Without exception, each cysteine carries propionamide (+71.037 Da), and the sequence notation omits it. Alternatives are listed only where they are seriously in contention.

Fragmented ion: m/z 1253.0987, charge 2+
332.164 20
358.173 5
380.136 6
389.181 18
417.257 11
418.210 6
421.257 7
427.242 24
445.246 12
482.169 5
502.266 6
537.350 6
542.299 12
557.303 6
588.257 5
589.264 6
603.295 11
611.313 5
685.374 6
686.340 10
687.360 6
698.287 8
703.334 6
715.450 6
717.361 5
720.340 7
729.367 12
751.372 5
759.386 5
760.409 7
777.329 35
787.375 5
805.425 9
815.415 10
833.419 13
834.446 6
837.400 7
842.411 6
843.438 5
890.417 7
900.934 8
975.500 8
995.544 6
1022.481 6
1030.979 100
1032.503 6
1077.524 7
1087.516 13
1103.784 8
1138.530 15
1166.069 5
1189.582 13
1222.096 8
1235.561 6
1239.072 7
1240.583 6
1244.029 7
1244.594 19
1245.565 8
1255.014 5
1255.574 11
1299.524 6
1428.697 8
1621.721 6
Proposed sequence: VMTIPYQPM(ox)PASSPVICAGGQDR - probable
Monoisotopic mass: 2504.1862 Da
Precursor error: -1.3 ppm
Intensity explained: 54%
Bonds covered: 10 of 22
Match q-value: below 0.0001
Species: Homo sapiens
Neutral mass: 2504.183 Da
Peak assignments: 332.164: b3 | 389.181: int. PYQ | 418.210: y3 | 427.242: b4-H2O | 445.246: b4 | 502.266: int. IPYQ | 542.299: b5 | 603.295: y6 | 687.360: b6-H2O | 777.329: y7 | 805.425: a7 | 815.415: b7-H2O | 833.419: b7 | 890.417: y8 | 900.934: y17²⁺ | 1022.481: y19-NH3²⁺ | 1030.979: y19²⁺ | 1077.524: b9 | 1087.516: y20²⁺ | 1244.594: p-NH3²⁺ | 1428.697: y14

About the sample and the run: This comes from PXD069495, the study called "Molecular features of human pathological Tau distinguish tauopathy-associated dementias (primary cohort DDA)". The sample derives from Homo sapiens. Sample details: material: cerebral cortex; clinical group: chronic traumatic encephalopathy; extract: sarkosyl-insoluble fraction. The proteins had been digested by trypsin. Acquired on timsTOF Pro.